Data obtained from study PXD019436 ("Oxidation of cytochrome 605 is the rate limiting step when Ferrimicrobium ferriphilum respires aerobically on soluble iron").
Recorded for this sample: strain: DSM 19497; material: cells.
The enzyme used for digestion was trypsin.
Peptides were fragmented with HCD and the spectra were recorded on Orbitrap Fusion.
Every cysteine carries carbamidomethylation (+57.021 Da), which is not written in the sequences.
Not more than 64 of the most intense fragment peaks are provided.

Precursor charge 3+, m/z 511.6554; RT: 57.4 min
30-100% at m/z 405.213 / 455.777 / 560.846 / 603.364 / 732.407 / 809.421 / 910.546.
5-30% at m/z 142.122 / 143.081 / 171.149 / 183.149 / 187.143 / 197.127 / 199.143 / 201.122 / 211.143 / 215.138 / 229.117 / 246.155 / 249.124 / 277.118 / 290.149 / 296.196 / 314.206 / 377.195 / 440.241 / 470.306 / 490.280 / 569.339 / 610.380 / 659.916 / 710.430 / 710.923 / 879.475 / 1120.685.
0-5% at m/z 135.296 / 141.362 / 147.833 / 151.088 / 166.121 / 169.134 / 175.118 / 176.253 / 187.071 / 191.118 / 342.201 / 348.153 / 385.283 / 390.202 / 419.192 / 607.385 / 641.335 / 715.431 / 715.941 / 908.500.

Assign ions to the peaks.
y1 +R at 175.118, y4 +PVV at 470.306, y8 at 910.546, y8^2 at 455.777, y10 +PI at 1120.685, y10^2 at 560.846, y11^2 +V at 610.380, y12^2 +V at 659.916, y13^2 +T at 710.430, b2 +LT at 215.138, b3 +V at 314.206, b2-H2O at 197.127, b3-H2O at 296.196, a2 at 187.143, internal-VV-CO at 171.149, internal-PI-CO at 183.149, internal-VV at 199.143, internal-TV at 201.122, internal-PI at 211.143

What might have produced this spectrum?
LTVVPIPTNKPVVR 99%

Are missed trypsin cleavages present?
Missed sites: 0.

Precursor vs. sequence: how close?
Since the calculated m/z is 511.6556, the error works out to -0.4 ppm.